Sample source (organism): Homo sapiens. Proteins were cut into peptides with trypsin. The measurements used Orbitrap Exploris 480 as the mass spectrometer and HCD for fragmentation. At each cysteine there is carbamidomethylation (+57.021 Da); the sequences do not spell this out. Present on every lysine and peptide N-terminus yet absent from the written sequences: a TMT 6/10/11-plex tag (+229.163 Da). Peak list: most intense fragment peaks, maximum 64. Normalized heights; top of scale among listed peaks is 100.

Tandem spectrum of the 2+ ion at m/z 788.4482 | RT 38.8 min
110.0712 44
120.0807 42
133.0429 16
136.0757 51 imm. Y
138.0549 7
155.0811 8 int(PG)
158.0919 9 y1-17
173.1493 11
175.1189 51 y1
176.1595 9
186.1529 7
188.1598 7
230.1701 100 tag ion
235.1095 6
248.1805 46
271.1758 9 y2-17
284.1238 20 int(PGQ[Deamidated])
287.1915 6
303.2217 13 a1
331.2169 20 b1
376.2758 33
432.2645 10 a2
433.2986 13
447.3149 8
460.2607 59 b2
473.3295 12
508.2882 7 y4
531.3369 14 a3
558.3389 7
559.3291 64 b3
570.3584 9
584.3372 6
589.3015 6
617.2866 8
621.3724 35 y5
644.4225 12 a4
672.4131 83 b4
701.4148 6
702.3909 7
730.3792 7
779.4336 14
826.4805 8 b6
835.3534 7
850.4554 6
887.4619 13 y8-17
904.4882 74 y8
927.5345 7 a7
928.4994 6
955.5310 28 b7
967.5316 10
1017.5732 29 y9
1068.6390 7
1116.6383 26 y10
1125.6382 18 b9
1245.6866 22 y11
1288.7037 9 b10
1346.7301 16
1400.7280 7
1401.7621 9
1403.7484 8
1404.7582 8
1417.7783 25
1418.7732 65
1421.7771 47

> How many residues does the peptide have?
Residue count: 12.

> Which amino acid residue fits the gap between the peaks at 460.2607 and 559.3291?
The match is valine (V): gap 99.0684, residue mass 99.0684.

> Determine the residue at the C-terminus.
Arginine (R).

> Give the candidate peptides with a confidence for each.
TEVLPGQ[Deamidated]LGYLR (98%)

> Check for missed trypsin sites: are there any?
The peptide contains none.